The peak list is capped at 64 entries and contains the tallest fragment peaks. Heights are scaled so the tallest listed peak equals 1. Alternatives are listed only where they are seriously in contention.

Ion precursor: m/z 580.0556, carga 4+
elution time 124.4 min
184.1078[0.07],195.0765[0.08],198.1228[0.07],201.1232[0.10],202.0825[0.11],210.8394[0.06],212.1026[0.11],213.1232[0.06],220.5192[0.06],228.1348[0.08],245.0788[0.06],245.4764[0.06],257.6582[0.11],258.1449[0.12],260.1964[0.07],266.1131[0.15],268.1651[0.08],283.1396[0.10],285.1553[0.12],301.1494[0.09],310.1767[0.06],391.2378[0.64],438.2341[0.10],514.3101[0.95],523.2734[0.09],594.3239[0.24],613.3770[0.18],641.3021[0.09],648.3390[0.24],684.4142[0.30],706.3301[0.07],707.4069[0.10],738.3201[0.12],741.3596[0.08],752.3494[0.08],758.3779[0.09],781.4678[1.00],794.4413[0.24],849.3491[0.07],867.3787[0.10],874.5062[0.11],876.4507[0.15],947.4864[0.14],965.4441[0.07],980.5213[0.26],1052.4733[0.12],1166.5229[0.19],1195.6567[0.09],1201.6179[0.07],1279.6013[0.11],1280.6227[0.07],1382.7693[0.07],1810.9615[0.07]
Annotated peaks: 514.3101 y4; 257.6582 y4^2+; 613.3770 y5 +V; 684.4142 y6 +A; 781.4678 y7 +P; 391.2378 y7^2+; 258.1449 b3 +SGI; 184.1078 internal PN-CO; 202.0825 internal NS; 212.1026 internal PN; 228.1348 internal IN; 245.0788 internal ED; 268.1651 internal PAV; 283.1396 internal NSV-H2O; 285.1553 internal GIN; 301.1494 internal NSV
Peptide call: SGINSVQWHLGEDIPAVPNKR (confidence 90%)
Modified residues: none | Mass error: -1.8 ppm | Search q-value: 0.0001 | Protein: Aconitate hydratase B (acn, Q8KEY9) | Protein positions: 241-261 | Taxon: Chlorobaculum tepidum

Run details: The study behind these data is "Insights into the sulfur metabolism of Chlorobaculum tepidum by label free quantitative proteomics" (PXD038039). Sample species: Chlorobaculum tepidum TLS. The sample: material: whole cell lysate; time: 20 hours post incubation. Cleavage enzyme: trypsin. Dissociation method: HCD.